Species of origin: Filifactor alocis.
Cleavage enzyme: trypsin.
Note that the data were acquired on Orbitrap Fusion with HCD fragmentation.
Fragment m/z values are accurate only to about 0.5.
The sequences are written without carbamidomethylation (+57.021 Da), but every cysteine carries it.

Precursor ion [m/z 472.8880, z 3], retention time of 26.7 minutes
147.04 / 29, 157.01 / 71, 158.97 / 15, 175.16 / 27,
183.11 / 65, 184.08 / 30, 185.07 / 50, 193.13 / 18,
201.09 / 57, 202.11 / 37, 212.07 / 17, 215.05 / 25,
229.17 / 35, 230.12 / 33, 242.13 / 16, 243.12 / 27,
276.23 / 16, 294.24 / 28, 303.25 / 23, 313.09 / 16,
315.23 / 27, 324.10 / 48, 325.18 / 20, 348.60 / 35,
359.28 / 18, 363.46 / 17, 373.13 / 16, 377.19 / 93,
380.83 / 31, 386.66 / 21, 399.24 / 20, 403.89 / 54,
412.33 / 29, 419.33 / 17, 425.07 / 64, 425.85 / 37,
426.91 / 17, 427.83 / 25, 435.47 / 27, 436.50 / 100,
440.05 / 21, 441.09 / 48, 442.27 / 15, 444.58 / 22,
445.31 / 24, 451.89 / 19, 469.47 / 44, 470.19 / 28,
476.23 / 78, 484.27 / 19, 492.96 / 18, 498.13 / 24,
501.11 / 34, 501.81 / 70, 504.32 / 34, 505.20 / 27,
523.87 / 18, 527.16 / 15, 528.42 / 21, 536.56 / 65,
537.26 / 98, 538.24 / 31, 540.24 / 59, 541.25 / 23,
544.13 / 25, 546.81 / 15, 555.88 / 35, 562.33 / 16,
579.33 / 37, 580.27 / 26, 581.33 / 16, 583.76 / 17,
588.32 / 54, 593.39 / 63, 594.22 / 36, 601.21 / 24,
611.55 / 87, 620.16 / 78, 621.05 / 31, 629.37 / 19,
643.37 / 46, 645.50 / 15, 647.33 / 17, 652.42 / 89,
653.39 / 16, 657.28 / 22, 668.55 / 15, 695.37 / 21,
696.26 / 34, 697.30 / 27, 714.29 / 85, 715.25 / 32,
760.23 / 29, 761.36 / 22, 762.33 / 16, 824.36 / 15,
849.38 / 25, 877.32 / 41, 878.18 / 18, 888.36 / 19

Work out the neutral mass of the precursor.
1415.642 Da = 3 × (m/z − 1.00728).

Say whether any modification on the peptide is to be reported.
Yes, the peptide has oxidation on M9 and oxidation on M10.

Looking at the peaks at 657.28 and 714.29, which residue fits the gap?
Observed 57.01, residue mass 57.02, matched to glycine (G).

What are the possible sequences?
LEREEGYVM(ox)M(ox)K
Confidence: secure

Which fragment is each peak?
147.04 is y1+, 215.05 is a2+, 243.12 is b2+, 294.24 is y2+, 380.83 is y6++, 399.24 is b3+, 441.09 is y3+, 442.27 is y3+ isotope, 445.31 is y7++, 540.24 is y4+, 541.25 is y4+ isotope, 562.33 is b9++, 652.42 is y10++, 657.28 is b5+, 714.29 is b6+, 715.25 is b6+ isotope, 760.23 is y6+, 877.32 is b7+, 878.18 is b7+ isotope

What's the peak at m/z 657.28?
The peak at m/z 657.28 belongs to b5+, i.e. the first 5 residues (LEREE), charge 1+.

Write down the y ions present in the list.
y1, y2, y3, y4, y6, y7 and y10.

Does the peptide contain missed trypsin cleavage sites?
1, namely after R3.